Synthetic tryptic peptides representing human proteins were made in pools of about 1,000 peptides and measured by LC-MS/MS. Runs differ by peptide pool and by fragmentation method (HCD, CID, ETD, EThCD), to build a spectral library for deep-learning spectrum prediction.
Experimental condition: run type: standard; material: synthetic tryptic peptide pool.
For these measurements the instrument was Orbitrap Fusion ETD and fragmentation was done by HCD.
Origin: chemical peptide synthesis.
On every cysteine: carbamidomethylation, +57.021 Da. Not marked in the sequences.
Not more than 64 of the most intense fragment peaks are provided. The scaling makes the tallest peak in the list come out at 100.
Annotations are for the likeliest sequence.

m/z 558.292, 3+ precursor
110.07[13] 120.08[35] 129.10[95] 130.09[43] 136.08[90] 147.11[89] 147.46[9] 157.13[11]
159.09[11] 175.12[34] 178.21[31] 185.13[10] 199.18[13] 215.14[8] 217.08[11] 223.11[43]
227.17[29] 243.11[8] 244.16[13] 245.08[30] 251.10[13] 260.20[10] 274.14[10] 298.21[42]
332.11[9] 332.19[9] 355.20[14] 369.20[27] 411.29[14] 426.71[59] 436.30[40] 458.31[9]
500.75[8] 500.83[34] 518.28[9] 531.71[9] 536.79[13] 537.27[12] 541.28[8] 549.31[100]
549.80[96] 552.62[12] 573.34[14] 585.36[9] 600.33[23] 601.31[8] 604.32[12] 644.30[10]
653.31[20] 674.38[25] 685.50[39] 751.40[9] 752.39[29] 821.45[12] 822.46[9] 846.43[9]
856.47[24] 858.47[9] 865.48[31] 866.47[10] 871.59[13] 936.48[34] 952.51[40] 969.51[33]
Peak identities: y1 +R at 175.12; y4 +AVI at 458.31; y5 +D at 573.34; y6 +T at 674.38; y7 +F at 821.45; y8 +D at 936.48; y9^2+ +H at 537.27; b5 at 600.33; b6^2+ +H at 369.20; b7^2+ +D at 426.71; parent-NH3^3+ at 552.62; immonium H at 110.07; immonium F at 120.08; y7 isotope at 822.46
Peptide matches:
  ACRLVHDFTDAVIR 0.99
Modifications: only the fixed ones | Theoretical neutral mass: 1671.8515 Da | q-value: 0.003 | Order not shown by the fragments: A1-V5, A11-I13